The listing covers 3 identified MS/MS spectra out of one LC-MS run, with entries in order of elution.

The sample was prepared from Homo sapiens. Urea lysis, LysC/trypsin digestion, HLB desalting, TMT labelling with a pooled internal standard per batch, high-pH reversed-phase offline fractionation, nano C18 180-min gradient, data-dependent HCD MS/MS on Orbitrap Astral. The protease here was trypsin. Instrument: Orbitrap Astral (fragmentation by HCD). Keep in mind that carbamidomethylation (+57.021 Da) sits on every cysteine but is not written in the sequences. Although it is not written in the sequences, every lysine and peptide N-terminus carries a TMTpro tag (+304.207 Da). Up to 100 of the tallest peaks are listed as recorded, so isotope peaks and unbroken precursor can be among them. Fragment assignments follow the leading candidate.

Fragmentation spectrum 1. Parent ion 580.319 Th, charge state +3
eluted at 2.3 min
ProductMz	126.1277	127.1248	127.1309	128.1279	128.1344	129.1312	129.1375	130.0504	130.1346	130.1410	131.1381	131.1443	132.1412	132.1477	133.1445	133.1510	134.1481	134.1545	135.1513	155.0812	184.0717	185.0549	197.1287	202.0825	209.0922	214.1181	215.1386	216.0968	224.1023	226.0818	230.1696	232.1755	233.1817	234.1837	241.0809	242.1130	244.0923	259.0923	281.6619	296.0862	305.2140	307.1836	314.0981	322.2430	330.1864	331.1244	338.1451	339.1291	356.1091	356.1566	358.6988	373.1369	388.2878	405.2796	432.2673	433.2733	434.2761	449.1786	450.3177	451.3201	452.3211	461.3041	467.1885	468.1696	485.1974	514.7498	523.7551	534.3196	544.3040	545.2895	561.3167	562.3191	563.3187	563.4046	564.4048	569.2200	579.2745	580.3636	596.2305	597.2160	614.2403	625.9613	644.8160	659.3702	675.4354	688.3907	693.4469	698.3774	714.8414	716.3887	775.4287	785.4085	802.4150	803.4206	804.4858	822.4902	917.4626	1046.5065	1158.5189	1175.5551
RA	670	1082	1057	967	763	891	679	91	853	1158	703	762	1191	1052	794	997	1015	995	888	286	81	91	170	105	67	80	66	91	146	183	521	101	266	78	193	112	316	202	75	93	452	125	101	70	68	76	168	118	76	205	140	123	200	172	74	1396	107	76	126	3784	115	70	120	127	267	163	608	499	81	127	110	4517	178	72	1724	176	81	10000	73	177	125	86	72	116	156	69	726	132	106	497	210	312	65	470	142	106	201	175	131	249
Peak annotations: 126.1277 reporter ion; 127.1248 reporter ion; 127.1309 reporter ion; 128.1279 reporter ion; 128.1344 reporter ion; 129.1312 reporter ion; 129.1375 reporter ion; 130.1346 reporter ion; 130.1410 reporter ion; 131.1381 reporter ion; 131.1443 reporter ion; 132.1412 reporter ion; 132.1477 reporter ion; 133.1445 reporter ion; 133.1510 reporter ion; 134.1481 reporter ion; 134.1545 reporter ion; 135.1513 reporter ion; 155.0812 PG internal; 184.0717 SN-H2O internal; 202.0825 SN internal; 216.0968 NE-CO internal; 224.1023 PGS-H2O internal; 226.0818 NE-H2O internal; 241.0809 EE-H2O internal; 242.1130 PGS internal; 244.0923 NE internal; 259.0923 EE internal; 305.2140 whole tag; 331.1244 SNE internal; 356.1566 PGSN internal; 373.1369 NEE internal; 405.2796 a1; 433.2733 b1; 434.2761 b1 isotope; 451.3201 y1; 452.3211 y1 isotope; 485.1974 PGSNE internal; 534.3196 a2; 544.3040 b2-H2O; 545.2895 b2-NH3; 562.3191 b2; 563.3187 b2 isotope; 564.4048 y2; 614.2403 PGSNEE internal; 659.3702 b3; 675.4354 y3-H2O; 688.3907 a4; 693.4469 y3; 698.3774 b4-H2O; 716.3887 b4; 775.4287 a5; 785.4085 b5-H2O; 803.4206 b5; 804.4858 y4-H2O; 822.4902 y4; 917.4626 b6; 1046.5065 b7; 1158.5189 b8-NH3; 1175.5551 b8
Candidates, best first:
1) QEPGSNEEIK (prob. 99%)
Theoretical neutral mass: 1737.9394 Da | Share of listed intensity explained: 70% | Bonds covered: 9 of 9 | Organism: Homo sapiens | Precursor neutral mass: 1737.935 Da | Stretches of unproven order: none

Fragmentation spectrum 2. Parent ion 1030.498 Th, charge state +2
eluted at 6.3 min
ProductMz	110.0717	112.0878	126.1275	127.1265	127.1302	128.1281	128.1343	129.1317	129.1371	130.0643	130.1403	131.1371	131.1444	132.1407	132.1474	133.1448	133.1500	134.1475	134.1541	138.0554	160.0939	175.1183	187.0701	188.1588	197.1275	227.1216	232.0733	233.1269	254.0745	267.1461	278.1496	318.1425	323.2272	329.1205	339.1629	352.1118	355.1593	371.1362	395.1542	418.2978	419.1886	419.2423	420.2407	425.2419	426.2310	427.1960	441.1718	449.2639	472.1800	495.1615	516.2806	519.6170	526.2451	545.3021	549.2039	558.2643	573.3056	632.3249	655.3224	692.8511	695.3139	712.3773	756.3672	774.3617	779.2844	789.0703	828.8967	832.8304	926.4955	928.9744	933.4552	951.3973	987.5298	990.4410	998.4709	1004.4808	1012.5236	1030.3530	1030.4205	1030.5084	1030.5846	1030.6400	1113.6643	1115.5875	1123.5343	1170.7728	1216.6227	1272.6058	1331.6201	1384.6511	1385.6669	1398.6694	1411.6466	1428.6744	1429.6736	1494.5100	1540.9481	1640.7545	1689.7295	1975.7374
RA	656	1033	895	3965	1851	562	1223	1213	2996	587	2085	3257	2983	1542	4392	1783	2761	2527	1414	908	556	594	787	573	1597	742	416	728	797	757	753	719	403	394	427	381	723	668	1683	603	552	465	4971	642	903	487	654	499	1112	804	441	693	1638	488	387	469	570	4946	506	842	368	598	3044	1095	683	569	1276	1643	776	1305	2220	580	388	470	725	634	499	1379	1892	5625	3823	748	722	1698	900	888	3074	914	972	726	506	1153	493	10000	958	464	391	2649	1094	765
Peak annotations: 112.0878 R-NH3 immonium; 126.1275 reporter ion; 127.1265 reporter ion; 127.1302 reporter ion; 128.1281 reporter ion; 128.1343 reporter ion; 129.1317 reporter ion; 129.1371 reporter ion; 130.1403 reporter ion; 131.1371 reporter ion; 131.1444 reporter ion; 132.1407 reporter ion; 132.1474 reporter ion; 133.1448 reporter ion; 133.1500 reporter ion; 134.1475 reporter ion; 134.1541 reporter ion; 175.1183 y1; 318.1425 PYG internal; 419.1886 TPYG internal; 420.2407 b1; 558.2643 y4; 632.3249 b3; 655.3224 y5; 756.3672 y6; 1331.6201 y11; 1411.6466 y12-NH3; 1428.6744 y12; 1429.6736 y12 isotope; 1640.7545 y14
Candidates, best first:
1) DPDPPYSVETPYGYR (prob. 99%)
Theoretical neutral mass: 2058.9859 Da | Share of listed intensity explained: 50% | Bonds covered: 7 of 14 | Organism: Homo sapiens | Precursor neutral mass: 2058.981 Da | Stretches of unproven order: P2-D3, P5-E9, Y12-Y14

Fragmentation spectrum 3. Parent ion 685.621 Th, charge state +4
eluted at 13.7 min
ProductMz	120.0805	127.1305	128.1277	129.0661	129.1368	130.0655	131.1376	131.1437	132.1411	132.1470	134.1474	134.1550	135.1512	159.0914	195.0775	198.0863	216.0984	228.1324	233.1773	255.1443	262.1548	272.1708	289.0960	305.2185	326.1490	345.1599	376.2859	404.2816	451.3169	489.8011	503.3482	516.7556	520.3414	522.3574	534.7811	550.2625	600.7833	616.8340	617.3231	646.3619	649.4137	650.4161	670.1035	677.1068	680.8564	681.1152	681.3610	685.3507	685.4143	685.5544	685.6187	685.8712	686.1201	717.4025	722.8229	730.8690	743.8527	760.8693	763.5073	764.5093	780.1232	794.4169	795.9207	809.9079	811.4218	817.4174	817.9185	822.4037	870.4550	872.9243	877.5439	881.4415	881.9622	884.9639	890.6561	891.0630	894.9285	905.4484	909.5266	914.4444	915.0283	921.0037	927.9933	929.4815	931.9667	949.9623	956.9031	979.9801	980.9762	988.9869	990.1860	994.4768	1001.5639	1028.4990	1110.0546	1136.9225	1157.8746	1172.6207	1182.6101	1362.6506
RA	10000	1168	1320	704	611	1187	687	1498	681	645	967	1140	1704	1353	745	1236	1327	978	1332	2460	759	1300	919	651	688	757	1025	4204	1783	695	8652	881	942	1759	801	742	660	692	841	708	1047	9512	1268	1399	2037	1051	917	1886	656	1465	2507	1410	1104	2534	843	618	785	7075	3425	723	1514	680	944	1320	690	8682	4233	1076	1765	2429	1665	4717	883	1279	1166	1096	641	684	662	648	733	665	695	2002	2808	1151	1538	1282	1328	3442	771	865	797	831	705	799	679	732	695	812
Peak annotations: 120.0805 F immonium; 127.1305 reporter ion; 128.1277 reporter ion; 129.1368 reporter ion; 131.1376 reporter ion; 131.1437 reporter ion; 132.1411 reporter ion; 132.1470 reporter ion; 134.1474 reporter ion; 134.1550 reporter ion; 135.1512 reporter ion; 198.0863 NT-H2O internal; 216.0984 NT internal; 228.1324 LN internal; 255.1443 y2-NH3; 272.1708 y2; 289.0960 CQ internal; 376.2859 a1; 404.2816 b1; 503.3482 b2; 534.7811 y10-NH3++; 616.8340 y11++; 646.3619 y6; 650.4161 b3; 680.8564 y12++; 681.1152 prec-H2O++++; 681.3610 prec-H2O++++ isotope; 685.6187 prec++++; 685.8712 prec++++ isotope; 686.1201 prec++++ 2nd isotope; 717.4025 y7; 760.8693 y13++; 763.5073 b4; 764.5093 b4 isotope; 817.4174 y14++; 817.9185 y14++ isotope; 872.9243 y15-NH3++; 877.5439 b5; 881.4415 y15++; 929.4815 y9; 931.9667 y16++; 979.9801 y17-H2O++; 988.9869 y17++; 1110.0546 y19-H2O++
Candidates, best first:
1) VVFLNTQLCQFRPDAFGGLPR (prob. 99%)
Theoretical neutral mass: 2738.4651 Da | Share of listed intensity explained: 67% | Bonds covered: 14 of 20 | Organism: Homo sapiens | Precursor neutral mass: 2738.455 Da | Stretches of unproven order: F11-R12, P13-D14, F16-L19, P20-R21